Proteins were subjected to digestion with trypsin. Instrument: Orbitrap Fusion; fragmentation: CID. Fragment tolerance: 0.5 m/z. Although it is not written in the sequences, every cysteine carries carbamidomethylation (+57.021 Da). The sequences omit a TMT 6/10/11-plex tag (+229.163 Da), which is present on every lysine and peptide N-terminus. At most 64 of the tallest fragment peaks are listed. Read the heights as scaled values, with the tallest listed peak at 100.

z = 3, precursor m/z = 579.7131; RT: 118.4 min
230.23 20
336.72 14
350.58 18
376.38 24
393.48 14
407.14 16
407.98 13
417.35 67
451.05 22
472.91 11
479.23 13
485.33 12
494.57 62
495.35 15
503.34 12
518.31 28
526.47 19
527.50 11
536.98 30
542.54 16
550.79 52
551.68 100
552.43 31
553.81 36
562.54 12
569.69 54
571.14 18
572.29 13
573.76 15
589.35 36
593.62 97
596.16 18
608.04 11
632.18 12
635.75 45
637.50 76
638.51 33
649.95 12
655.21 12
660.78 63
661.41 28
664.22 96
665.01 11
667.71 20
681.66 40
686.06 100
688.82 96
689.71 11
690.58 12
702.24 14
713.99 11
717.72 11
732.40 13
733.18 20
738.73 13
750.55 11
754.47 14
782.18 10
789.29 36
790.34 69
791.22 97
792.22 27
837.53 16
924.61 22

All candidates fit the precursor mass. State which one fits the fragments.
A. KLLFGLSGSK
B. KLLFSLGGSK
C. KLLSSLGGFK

Answer: C

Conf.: secure
Fragment assignments:
| m/z | ion |
|---|---|
| 376.38 | y1 |
| 451.05 | b4 2+ |
| 494.57 | b5 2+ |
| 550.79 | b6 2+ |
| 573.76 | prec-H2O 3+ |
| 608.04 | b8 2+ |
| 637.50 | y4 |
| 638.51 | y4 isotope |
| 681.66 | b9 2+ |
| 750.55 | y5 |
| 837.53 | y6 |
| 924.61 | y7 |